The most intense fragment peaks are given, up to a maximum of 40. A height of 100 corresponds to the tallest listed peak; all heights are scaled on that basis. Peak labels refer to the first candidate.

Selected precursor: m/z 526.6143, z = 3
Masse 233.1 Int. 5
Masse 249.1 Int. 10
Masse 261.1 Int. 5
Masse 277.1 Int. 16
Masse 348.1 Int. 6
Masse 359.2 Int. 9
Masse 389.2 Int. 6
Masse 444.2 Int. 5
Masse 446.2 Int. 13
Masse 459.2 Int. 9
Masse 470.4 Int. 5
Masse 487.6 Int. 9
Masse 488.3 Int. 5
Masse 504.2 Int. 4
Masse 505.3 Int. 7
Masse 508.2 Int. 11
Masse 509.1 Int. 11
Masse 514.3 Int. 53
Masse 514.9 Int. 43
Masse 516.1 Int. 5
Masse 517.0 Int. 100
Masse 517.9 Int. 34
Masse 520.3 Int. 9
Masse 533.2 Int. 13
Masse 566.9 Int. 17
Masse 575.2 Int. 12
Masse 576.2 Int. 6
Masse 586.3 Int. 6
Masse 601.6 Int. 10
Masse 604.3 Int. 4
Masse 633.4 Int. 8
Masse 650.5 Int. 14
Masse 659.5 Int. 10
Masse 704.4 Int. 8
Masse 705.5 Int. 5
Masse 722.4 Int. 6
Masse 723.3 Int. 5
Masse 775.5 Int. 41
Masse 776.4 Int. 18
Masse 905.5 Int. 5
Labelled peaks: 359.2 [y3 +PSR] | 446.2 [y4 +S] | 533.2 [y5 +S] | 604.3 [y6 +A] | 659.5 [y14++] | 261.1 [b2 +FI] | 389.2 [b3 +Q] | 488.3 [b4 +V] | 575.2 [b5 +S] | 444.2 [b9++] | 487.6 [b10++ +S] | 566.9 [b12++ +AS] | 470.4 [b4-H2O] | 514.3 [b11-H2O++] | 601.6 [b13-H2O++] | 233.1 [a2] | 576.2 [b5 isotope]
Peptide call: FIQVSALGASASSPSR
Estimated probability: 0.99
Runners-up: nothing close
Modifications: none; Molecular formula: C68H112N20O23; Theoretical neutral mass: 1576.8209 Da; Error: +0.1 ppm; Explained intensity: 33%; Bonds covered: 9 of 15; Neutral mass: 1576.821 Da; Order not shown by the fragments: F1-I2, A6-A9, P14-R16

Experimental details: Digestion of the proteins employed trypsin. Fragmentation technique: CID. Low-resolution MS/MS; allow 0.5 m/z on fragment masses.